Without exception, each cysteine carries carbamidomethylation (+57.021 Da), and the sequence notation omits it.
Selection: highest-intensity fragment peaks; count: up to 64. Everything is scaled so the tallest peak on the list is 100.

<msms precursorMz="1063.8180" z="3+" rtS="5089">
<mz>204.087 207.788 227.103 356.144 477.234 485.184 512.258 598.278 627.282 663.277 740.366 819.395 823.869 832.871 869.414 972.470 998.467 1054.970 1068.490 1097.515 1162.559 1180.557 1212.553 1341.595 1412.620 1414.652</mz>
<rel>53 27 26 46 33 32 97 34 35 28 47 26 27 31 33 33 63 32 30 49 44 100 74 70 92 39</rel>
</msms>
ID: EAGHGTQKEEIPEEELAEDVEEIDHAER
Conf.: 90%
Alternatives: n/a
Modifications: none
Elemental formula: C132H205N37O55
Precursor mass error: -1.9 ppm
Explained intensity: 74%
Cleavages seen: 11 of 27
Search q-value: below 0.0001
Species: Homo sapiens
Neutral mass: 3188.432 Da
Labelled peaks: 512.26 [y4], 627.28 [y5], 740.37 [y6], 869.41 [y7], 998.47 [y8], 1097.52 [y9], 1212.55 [y10], 1341.60 [y11], 1412.62 [y12], 1180.56 [b11], 832.87 [b15++], 663.28 [b7-H2O], 1162.56 [b11-H2O], 823.87 [b15-H2O++], 227.10 [int. PE], 356.14 [int. PEE], 485.18 [int. PEEE]

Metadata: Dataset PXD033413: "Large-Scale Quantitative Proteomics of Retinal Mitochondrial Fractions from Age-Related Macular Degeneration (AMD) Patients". Sample from Homo sapiens. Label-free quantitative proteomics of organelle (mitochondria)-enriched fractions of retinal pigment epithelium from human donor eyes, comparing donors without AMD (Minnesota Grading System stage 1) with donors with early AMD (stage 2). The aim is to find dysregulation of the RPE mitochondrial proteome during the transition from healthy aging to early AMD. Experimental condition: material: retinal pigment epithelium, organelle-enriched fraction; clinical group: no AMD (Minnesota Grading System stage 1). Proteolytic enzyme: trypsin. The experiment used Orbitrap Fusion Lumos as its mass spectrometer.